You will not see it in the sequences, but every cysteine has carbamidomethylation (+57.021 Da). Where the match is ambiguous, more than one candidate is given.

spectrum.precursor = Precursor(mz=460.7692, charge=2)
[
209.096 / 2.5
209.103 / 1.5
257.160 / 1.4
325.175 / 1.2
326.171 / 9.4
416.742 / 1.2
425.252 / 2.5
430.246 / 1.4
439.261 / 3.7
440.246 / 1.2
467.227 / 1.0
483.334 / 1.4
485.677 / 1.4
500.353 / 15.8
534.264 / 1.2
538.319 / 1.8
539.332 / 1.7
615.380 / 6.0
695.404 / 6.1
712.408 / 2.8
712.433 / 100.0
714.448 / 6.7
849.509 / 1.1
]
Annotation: {"y4+": 500.353, "y5+": 615.380, "y6+": 712.433, "y7++": 425.252, "b2+": 209.103, "b5+": 534.264, "y2-NH3+": 257.160, "y6-NH3+": 695.404, "int(PDL)": 326.171, "int(PDLLV)": 538.319}
Proposed peptides:
  AHPDLLVR (99%)
Modified residues: none; Chemical formula: C41H69N13O11; Monoisotopic mass: 919.5240 Da; Mass error: -0.1 ppm; Bonds covered: 5 of 7; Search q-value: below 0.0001; Protein: Cytochrome c oxidase subunit 3 (SAMN05444388_101254, A0A1M5G5N4); Taxon: Flavobacterium johnsoniae

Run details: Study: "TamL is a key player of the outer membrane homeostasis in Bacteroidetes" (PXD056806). Taxonomy: Flavobacterium johnsoniae. Digestion: trypsin. Data were collected on timsTOF Pro.